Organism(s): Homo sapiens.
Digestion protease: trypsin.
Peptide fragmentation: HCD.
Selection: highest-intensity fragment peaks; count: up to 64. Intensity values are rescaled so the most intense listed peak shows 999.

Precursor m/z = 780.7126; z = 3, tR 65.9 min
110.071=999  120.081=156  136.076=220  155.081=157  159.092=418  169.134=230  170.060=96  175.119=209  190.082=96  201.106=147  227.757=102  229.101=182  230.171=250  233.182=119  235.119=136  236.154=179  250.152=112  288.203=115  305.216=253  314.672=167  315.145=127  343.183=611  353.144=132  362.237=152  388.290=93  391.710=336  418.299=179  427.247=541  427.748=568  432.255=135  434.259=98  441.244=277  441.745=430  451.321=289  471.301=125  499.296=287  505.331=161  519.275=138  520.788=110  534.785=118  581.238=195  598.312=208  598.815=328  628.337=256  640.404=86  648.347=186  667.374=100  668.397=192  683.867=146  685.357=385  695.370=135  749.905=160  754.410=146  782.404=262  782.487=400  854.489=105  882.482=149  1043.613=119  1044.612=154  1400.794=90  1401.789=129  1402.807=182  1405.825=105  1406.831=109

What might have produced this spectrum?
[TMTpro]-GHEGPVWQVAWAHPMYGN
Confidence: secure
Other contenders: none found

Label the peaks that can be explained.
110.071 immonium H, 136.076 immonium Y, 159.092 immonium W, 190.082 y2, 250.152 b2^2, 305.216 tag ion, 314.672 b3^2, 343.183 b4^2, 353.144 y3, 362.237 b1, 391.710 b5^2, 441.244 b6^2, 471.301 a2, 499.296 b2, 581.238 y5, 598.312 b8^2, 628.337 b3, 685.357 b4, 782.404 b5